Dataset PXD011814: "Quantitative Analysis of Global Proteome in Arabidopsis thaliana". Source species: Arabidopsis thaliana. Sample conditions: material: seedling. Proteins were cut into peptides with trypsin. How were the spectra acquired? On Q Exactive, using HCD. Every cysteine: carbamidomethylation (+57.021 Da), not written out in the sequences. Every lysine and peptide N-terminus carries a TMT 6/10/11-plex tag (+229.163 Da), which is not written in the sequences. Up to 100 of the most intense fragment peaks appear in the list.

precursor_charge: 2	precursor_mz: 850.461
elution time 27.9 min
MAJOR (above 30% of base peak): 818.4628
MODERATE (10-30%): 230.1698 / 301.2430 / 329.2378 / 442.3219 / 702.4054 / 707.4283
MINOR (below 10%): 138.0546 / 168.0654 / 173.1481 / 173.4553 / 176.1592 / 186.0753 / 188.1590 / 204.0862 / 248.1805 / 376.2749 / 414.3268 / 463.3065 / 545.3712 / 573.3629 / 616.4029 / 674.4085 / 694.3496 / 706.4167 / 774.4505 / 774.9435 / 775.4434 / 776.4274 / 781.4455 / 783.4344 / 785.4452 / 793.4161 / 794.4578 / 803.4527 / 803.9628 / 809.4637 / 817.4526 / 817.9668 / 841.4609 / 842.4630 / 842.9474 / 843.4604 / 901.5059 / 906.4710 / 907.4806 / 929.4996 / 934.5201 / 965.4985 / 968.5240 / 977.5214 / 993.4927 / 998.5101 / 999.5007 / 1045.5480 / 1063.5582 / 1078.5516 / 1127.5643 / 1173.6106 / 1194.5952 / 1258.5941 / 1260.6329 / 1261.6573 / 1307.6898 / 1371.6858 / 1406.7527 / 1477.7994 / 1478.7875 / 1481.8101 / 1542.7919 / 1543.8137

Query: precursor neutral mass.
1698.907 Da, where the mass equals 2 times (m/z − 1.00728).

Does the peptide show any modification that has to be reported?
Yes, modified as follows: oxidation on M5.

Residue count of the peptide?
It has 11 residues.

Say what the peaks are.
{"230.1698": "tag ion", "301.2430": "a1", "329.2378": "b1", "376.2749": "y1", "414.3268": "a2", "442.3219": "b2", "463.3065": "y2", "545.3712": "a3", "573.3629": "b3", "674.4085": "a4", "702.4054": "b4", "707.4283": "y4", "785.4452": "b5-64", "794.4578": "y5", "818.4628": "precursor-64^2+", "841.4609": "precursor-18^2+", "842.4630": "b6-64", "929.4996": "b7-64", "934.5201": "y7-64", "965.4985": "a7", "993.4927": "b7", "998.5101": "y7", "1063.5582": "y8-64", "1127.5643": "y8", "1173.6106": "b9-64", "1194.5952": "y9-64", "1258.5941": "y9", "1307.6898": "y10-64", "1371.6858": "y10"}

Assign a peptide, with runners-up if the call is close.
VLMEM(ox)GSPFSK
Posterior probability: 99%
Other possibilities: n/a

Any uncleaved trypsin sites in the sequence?
No.

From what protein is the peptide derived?
Glutamate--glyoxylate aminotransferase 1 (GGAT1, Q9LR30), residues 269 to 279.

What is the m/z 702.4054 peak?
m/z 702.4054 is due to b4, that is, the first 4 residues (VLME), charge 1+.